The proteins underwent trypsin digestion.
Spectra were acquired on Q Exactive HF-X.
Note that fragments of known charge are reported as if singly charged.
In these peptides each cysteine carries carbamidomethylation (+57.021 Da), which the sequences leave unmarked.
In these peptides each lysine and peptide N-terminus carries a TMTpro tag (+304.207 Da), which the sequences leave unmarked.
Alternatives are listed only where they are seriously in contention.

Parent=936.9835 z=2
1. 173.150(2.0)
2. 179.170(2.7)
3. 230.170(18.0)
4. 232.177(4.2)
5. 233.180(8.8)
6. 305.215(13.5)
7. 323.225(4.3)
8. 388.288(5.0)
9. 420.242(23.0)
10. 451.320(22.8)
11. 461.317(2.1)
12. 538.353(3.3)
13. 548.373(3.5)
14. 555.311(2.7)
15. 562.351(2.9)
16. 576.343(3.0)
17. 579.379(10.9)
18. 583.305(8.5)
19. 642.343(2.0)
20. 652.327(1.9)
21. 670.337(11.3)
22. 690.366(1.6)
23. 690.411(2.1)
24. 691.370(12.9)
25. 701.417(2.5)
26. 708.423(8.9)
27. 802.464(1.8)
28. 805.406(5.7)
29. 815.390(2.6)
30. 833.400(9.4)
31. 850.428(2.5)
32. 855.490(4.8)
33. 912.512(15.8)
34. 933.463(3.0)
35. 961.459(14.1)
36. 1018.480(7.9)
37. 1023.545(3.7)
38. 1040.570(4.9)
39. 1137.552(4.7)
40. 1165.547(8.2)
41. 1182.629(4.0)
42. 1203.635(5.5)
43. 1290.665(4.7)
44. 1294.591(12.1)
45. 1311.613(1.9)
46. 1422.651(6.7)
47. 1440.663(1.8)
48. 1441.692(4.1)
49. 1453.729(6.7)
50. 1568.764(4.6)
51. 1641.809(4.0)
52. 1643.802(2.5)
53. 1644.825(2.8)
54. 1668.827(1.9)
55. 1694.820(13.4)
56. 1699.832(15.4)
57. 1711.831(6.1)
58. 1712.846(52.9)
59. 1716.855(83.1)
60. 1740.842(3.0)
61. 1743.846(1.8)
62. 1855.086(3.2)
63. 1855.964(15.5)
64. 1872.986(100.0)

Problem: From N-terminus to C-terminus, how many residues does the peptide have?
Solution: 10 residues.

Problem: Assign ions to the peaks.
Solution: y1 = 451.320 | y2 = 579.379 | y3 = 708.423 | y4 = 855.490 | y5 = 912.512 | y6 = 1040.570 | y7 = 1203.635 | y8 = 1290.665 | y9 = 1453.729 | b1 = 420.242 | b2 = 583.305 | b3 = 670.337 | b4 = 833.400 | b5 = 961.459 | b6 = 1018.480 | b7 = 1165.547 | b8 = 1294.591 | b9 = 1422.651 | y2-NH3 = 562.351 | y3-H2O = 690.411 | y6-NH3 = 1023.545 | b3-H2O = 652.327 | b4-H2O = 815.390 | a2 = 555.311 | a3 = 642.343 | a4 = 805.406 | a5 = 933.463 | a7 = 1137.552 | whole tag = 305.215

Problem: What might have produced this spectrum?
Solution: DYSYQGFEQK [firm]

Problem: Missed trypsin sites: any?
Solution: Missed sites: 0.

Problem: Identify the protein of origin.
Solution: Cathepsin F-like (LOC103067718, A0A9F2WFH0), residues 66 to 75.

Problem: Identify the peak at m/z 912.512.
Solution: m/z: 912.512 | Ion: y5 | Description: the last 5 residues (GFEQK), charge 1+